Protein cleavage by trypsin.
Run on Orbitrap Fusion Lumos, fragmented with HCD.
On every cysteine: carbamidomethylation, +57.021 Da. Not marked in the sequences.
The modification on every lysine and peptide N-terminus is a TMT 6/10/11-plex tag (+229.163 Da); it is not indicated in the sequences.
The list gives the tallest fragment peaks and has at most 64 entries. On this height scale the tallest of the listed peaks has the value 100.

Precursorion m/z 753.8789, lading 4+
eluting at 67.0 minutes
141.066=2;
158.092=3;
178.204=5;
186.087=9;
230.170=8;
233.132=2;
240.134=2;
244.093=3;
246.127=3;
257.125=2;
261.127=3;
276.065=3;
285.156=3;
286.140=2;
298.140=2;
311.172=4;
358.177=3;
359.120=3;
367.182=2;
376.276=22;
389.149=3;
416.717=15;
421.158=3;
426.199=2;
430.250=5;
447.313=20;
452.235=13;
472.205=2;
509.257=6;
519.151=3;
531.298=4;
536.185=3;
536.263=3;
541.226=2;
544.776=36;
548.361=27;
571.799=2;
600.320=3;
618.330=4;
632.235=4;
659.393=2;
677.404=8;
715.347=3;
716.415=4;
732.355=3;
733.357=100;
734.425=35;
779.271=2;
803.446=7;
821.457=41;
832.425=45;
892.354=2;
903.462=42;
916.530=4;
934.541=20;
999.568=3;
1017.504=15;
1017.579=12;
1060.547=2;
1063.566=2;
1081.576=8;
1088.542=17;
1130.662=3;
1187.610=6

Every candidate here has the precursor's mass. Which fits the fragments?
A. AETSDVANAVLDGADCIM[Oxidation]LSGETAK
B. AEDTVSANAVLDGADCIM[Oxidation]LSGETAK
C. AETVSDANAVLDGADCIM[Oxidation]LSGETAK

A, i.e. AETSDVANAVLDGADCIM[Oxidation]LSGETAK.

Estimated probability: 0.99
Explained peaks: 158.092 is internal-AN-CO; 186.087 is internal-AN; 230.170 is tag ion; 233.132 is internal-IM[Oxidation]-CO; 244.093 is internal-DGA; 257.125 is internal-ANA; 261.127 is internal-IM[Oxidation]; 276.065 is internal-DC; 285.156 is internal-VAN; 286.140 is internal-DVA; 359.120 is internal-DGAD; 376.276 is y1; 389.149 is internal-DCI; 421.158 is internal-CIM[Oxidation]; 430.250 is b2; 447.313 is y2; 531.298 is b3; 536.185 is internal-DCIM[Oxidation]; 548.361 is y3; 600.320 is b4-H2O; 618.330 is b4; 659.393 is y4-H2O; 677.404 is y4; 715.347 is b5-H2O; 716.415 is y5-H2O; 733.357 is b5; 734.425 is y5; 803.446 is y6-H2O; 821.457 is y6; 832.425 is b6; 903.462 is b7; 916.530 is y7-H2O; 934.541 is y7; 1017.504 is b8; 1017.579 is y8-CH4SO; 1060.547 is a9; 1063.566 is y8-H2O; 1081.576 is y8; 1088.542 is b9; 1130.662 is y9-CH4SO; 1187.610 is b10